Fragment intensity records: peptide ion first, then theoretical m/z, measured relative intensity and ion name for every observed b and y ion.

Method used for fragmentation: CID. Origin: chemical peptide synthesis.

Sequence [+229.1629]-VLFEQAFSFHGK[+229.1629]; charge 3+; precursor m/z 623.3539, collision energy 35
mz:188.642 ab:1.0 <y1(2+)>,
mz:217.152 ab:2.0 <y2(2+)>,
mz:285.682 ab:39.0 <y3(2+)>,
mz:329.239 ab:8.0 <b1>,
mz:359.216 ab:27.0 <y4(2+)>,
mz:376.276 ab:41.0 <y1>,
mz:402.732 ab:6.0 <y5(2+)>,
mz:433.297 ab:100.0 <y2>,
mz:442.323 ab:13.0 <b2>,
mz:476.266 ab:18.0 <y6(2+)>,
mz:511.785 ab:5.0 <y7(2+)>,
mz:570.356 ab:77.0 <y3>,
mz:575.814 ab:20.0 <y8(2+)>,
mz:589.391 ab:41.0 <b3>,
mz:640.335 ab:8.0 <y9(2+)>,
mz:713.869 ab:11.0 <y10(2+)>,
mz:717.424 ab:30.0 <y4>,
mz:718.434 ab:68.0 <b4>,
mz:746.893 ab:20.0 <b11(2+)>,
mz:770.411 ab:17.0 <y11(2+)>,
mz:804.457 ab:27.0 <y5>,
mz:846.492 ab:28.0 <b5>,
mz:917.529 ab:43.0 <b6>,
mz:951.525 ab:8.0 <y6>,
mz:1022.562 ab:5.0 <y7>,
mz:1064.598 ab:10.0 <b7>,
mz:1151.630 ab:11.0 <b8>,
mz:1298.698 ab:6.0 <b9>

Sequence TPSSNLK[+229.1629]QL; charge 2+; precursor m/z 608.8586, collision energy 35
mz:199.108 ab:5.5 <b2>,
mz:260.160 ab:8.3 <y2>,
mz:286.140 ab:3.7 <b3>,
mz:365.755 ab:1.8 <y4(2+)>,
mz:373.172 ab:2.8 <b4>,
mz:422.776 ab:4.6 <y5(2+)>,
mz:466.292 ab:4.6 <y6(2+)>,
mz:479.282 ab:34.9 <b7(2+)>,
mz:487.215 ab:16.5 <b5>,
mz:509.808 ab:10.1 <y7(2+)>,
mz:543.311 ab:91.7 <b8(2+)>,
mz:558.335 ab:38.5 <y8(2+)>,
mz:600.299 ab:100.0 <b6>,
mz:617.418 ab:50.4 <y3>,
mz:730.502 ab:22.9 <y4>,
mz:844.545 ab:20.2 <y5>,
mz:931.577 ab:17.4 <y6>,
mz:957.557 ab:27.5 <b7>,
mz:1018.609 ab:18.3 <y7>

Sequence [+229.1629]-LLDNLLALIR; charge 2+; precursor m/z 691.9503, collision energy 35
mz:343.254 ab:23.7 <b1>,
mz:401.287 ab:2.1 <y3>,
mz:456.338 ab:25.8 <b2>,
mz:464.285 ab:1.1 <y8(2+)>,
mz:472.324 ab:3.2 <y4>,
mz:571.365 ab:97.9 <b3>,
mz:585.408 ab:3.2 <y5>,
mz:685.408 ab:3.2 <b4>,
mz:698.492 ab:3.2 <y6>,
mz:798.492 ab:9.7 <b5>,
mz:812.535 ab:100.0 <y7>,
mz:911.576 ab:8.6 <b6>,
mz:927.562 ab:30.1 <y8>,
mz:982.613 ab:10.8 <b7>,
mz:1040.646 ab:21.5 <y9>,
mz:1095.698 ab:10.8 <b8>,
mz:1208.782 ab:9.7 <b9>

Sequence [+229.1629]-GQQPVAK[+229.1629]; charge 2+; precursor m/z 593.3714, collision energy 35
mz:287.192 ab:9.0 <b1>,
mz:322.221 ab:2.0 <y4(2+)>,
mz:376.276 ab:27.0 <y1>,
mz:415.250 ab:24.0 <b2>,
mz:447.313 ab:26.0 <y2>,
mz:450.279 ab:2.0 <y6(2+)>,
mz:543.309 ab:73.0 <b3>,
mz:546.381 ab:9.0 <y3>,
mz:640.362 ab:2.0 <b4>,
mz:643.434 ab:100.0 <y4>,
mz:739.430 ab:16.0 <b5>,
mz:771.493 ab:8.0 <y5>,
mz:810.467 ab:15.0 <b6>,
mz:899.551 ab:2.0 <y6>

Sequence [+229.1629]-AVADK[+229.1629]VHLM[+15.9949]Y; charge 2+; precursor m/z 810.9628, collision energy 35
mz:301.207 ab:8.0 <b1>,
mz:329.117 ab:1.0 <y2>,
mz:400.276 ab:11.0 <b2>,
mz:442.201 ab:3.0 <y3>,
mz:471.313 ab:7.0 <b3>,
mz:472.302 ab:6.0 <b5(2+)>,
mz:518.297 ab:2.0 <y6(2+)>,
mz:521.837 ab:9.0 <b6(2+)>,
mz:579.260 ab:14.0 <y4>,
mz:586.340 ab:68.0 <b4>,
mz:590.366 ab:100.0 <b7(2+)>,
mz:611.329 ab:2.0 <y8(2+)>,
mz:646.908 ab:91.0 <b8(2+)>,
mz:660.863 ab:3.0 <y9(2+)>,
mz:678.328 ab:5.0 <y5>,
mz:720.426 ab:50.0 <b9(2+)>,
mz:943.598 ab:12.0 <b5>,
mz:1035.586 ab:43.0 <y6>,
mz:1042.666 ab:29.0 <b6>,
mz:1150.613 ab:6.0 <y7>,
mz:1179.725 ab:8.0 <b7>,
mz:1221.650 ab:9.0 <y8>,
mz:1292.809 ab:2.0 <b8>,
mz:1320.718 ab:6.0 <y9>

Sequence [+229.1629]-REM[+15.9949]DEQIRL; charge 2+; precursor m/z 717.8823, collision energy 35
mz:529.346 ab:9.1 <y4>,
mz:652.335 ab:45.5 <b8(2+)>,
mz:658.388 ab:100.0 <y5>,
mz:662.349 ab:18.2 <b3>,
mz:777.376 ab:63.6 <b4>

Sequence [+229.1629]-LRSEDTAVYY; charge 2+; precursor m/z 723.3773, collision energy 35
mz:343.254 ab:9.0 <b1>,
mz:345.145 ab:16.0 <y2>,
mz:415.732 ab:21.0 <b5(2+)>,
mz:444.213 ab:3.0 <y3>,
mz:466.256 ab:4.0 <b6(2+)>,
mz:501.775 ab:27.0 <b7(2+)>,
mz:551.309 ab:82.0 <b8(2+)>,
mz:616.298 ab:2.0 <y5>,
mz:632.840 ab:100.0 <b9(2+)>,
mz:715.430 ab:2.0 <b4>,
mz:830.457 ab:11.0 <b5>,
mz:931.505 ab:2.0 <b6>,
mz:1002.542 ab:15.0 <b7>,
mz:1101.610 ab:47.0 <b8>,
mz:1103.500 ab:2.0 <y9>,
mz:1264.673 ab:3.0 <b9>

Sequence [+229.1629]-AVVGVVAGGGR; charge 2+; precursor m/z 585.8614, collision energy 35
mz:175.119 ab:3.0 <y1>,
mz:289.162 ab:2.0 <y3>,
mz:301.207 ab:62.0 <b1>,
mz:346.183 ab:8.0 <y4>,
mz:400.276 ab:81.0 <b2>,
mz:417.220 ab:14.0 <y5>,
mz:499.344 ab:52.0 <b3>,
mz:516.289 ab:21.0 <y6>,
mz:556.366 ab:32.0 <b4>,
mz:615.357 ab:10.0 <y7>,
mz:655.434 ab:65.0 <b5>,
mz:672.379 ab:81.0 <y8>,
mz:754.502 ab:56.0 <b6>,
mz:771.447 ab:100.0 <y9>,
mz:825.540 ab:36.0 <b7>,
mz:870.516 ab:71.0 <y10>,
mz:882.561 ab:15.0 <b8>,
mz:939.582 ab:10.0 <b9>,
mz:996.604 ab:14.0 <b10>

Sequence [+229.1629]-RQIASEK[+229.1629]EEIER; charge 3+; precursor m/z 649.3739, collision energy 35
mz:257.669 ab:1.0 <b2(2+)>,
mz:304.162 ab:2.0 <y2>,
mz:386.271 ab:10.0 <b1>,
mz:393.245 ab:1.0 <b5(2+)>,
mz:417.246 ab:26.0 <y3>,
mz:457.766 ab:4.0 <b6(2+)>,
mz:514.330 ab:2.0 <b2>,
mz:516.798 ab:24.0 <y6(2+)>,
mz:546.288 ab:19.0 <y4>,
mz:624.835 ab:5.0 <y8(2+)>,
mz:627.414 ab:6.0 <b3>,
mz:675.331 ab:3.0 <y5>,
mz:698.451 ab:3.0 <b4>,
mz:700.917 ab:27.0 <b8(2+)>,
mz:716.896 ab:9.0 <y10(2+)>,
mz:765.438 ab:37.0 <b9(2+)>,
mz:780.925 ab:16.0 <y11(2+)>,
mz:785.483 ab:2.0 <b5>,
mz:821.980 ab:12.0 <b10(2+)>,
mz:886.501 ab:100.0 <b11(2+)>,
mz:914.526 ab:11.0 <b6>,
mz:1032.589 ab:2.0 <y6>

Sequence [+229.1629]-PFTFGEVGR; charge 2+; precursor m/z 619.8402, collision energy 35
mz:175.119 ab:3.0 <y1>,
mz:230.629 ab:32.0 <y4(2+)>,
mz:232.140 ab:2.0 <y2>,
mz:331.209 ab:57.0 <y3>,
mz:332.674 ab:8.0 <y6(2+)>,
mz:460.251 ab:2.0 <y4>,
mz:474.291 ab:18.0 <b2>,
mz:517.273 ab:12.0 <y5>,
mz:575.339 ab:24.0 <b3>,
mz:664.341 ab:19.0 <y6>,
mz:722.407 ab:17.0 <b4>,
mz:765.389 ab:23.0 <y7>,
mz:779.429 ab:18.0 <b5>,
mz:908.472 ab:100.0 <b6>,
mz:912.457 ab:16.0 <y8>,
mz:1007.540 ab:25.0 <b7>,
mz:1064.561 ab:24.0 <b8>

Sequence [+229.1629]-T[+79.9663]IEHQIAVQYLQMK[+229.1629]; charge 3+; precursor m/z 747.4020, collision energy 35
mz:318.191 ab:1.0 <y3(2+)>,
mz:374.733 ab:4.0 <y4(2+)>,
mz:376.276 ab:41.0 <y1>,
mz:395.689 ab:2.0 <b4(2+)>,
mz:411.184 ab:5.0 <b1>,
mz:456.265 ab:3.0 <y5(2+)>,
mz:459.718 ab:25.0 <b5(2+)>,
mz:507.316 ab:46.0 <y2>,
mz:516.260 ab:33.0 <b6(2+)>,
mz:520.294 ab:4.0 <y6(2+)>,
mz:524.268 ab:3.0 <b2>,
mz:551.778 ab:72.0 <b7(2+)>,
mz:569.828 ab:1.0 <y7(2+)>,
mz:601.313 ab:77.0 <b8(2+)>,
mz:605.347 ab:2.0 <y8(2+)>,
mz:635.375 ab:60.0 <y3>,
mz:653.311 ab:44.0 <b3>,
mz:661.889 ab:4.0 <y9(2+)>,
mz:665.342 ab:100.0 <b9(2+)>,
mz:725.918 ab:40.0 <y10(2+)>,
mz:790.370 ab:10.0 <b4>,
mz:794.448 ab:6.0 <y11(2+)>,
mz:803.416 ab:45.0 <b11(2+)>,
mz:858.969 ab:8.0 <y12(2+)>,
mz:867.445 ab:72.0 <b12(2+)>,
mz:911.522 ab:35.0 <y5>,
mz:915.511 ab:4.0 <y13(2+)>,
mz:918.428 ab:7.0 <b5>,
mz:932.965 ab:24.0 <b13(2+)>,
mz:1031.512 ab:6.0 <b6>,
mz:1039.581 ab:20.0 <y6>,
mz:1102.550 ab:6.0 <b7>,
mz:1138.649 ab:8.0 <y7>,
mz:1201.618 ab:10.0 <b8>,
mz:1209.686 ab:7.0 <y8>,
mz:1322.770 ab:3.0 <y9>

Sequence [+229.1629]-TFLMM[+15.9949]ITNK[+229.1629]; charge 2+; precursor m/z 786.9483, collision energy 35
mz:331.218 ab:12.0 <b1>,
mz:376.276 ab:28.0 <y1>,
mz:426.247 ab:1.0 <y5(2+)>,
mz:478.286 ab:26.0 <b2>,
mz:490.319 ab:22.0 <y2>,
mz:548.309 ab:1.0 <y7(2+)>,
mz:591.370 ab:100.0 <b3>,
mz:704.450 ab:37.0 <y4>,
mz:722.411 ab:5.0 <b4>,
mz:869.446 ab:17.0 <b5>,
mz:982.530 ab:43.0 <b6>,
mz:1083.578 ab:11.0 <b7>,
mz:1095.610 ab:11.0 <y7>,
mz:1197.621 ab:9.0 <b8>,
mz:1242.679 ab:16.0 <y8>

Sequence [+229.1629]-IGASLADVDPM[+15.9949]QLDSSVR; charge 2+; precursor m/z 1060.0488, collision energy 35
mz:343.254 ab:3.2 <b1>,
mz:400.276 ab:3.2 <b2>,
mz:448.251 ab:15.9 <y4>,
mz:471.313 ab:4.8 <b3>,
mz:558.345 ab:7.9 <b4>,
mz:563.278 ab:1.6 <y5>,
mz:671.429 ab:7.9 <b5>,
mz:742.466 ab:11.1 <b6>,
mz:857.493 ab:44.4 <b7>,
mz:888.925 ab:4.8 <y17(2+)>,
mz:956.561 ab:14.3 <b8>,
mz:1048.509 ab:58.7 <y9>,
mz:1071.588 ab:100.0 <b9>,
mz:1163.536 ab:6.3 <y10>,
mz:1262.604 ab:12.7 <y11>,
mz:1377.631 ab:4.8 <y12>,
mz:1448.669 ab:4.8 <y13>,
mz:1556.819 ab:1.6 <b13>,
mz:1648.785 ab:3.2 <y15>,
mz:1671.846 ab:11.1 <b14>,
mz:1776.843 ab:6.3 <y17>,
mz:1944.979 ab:1.6 <b17>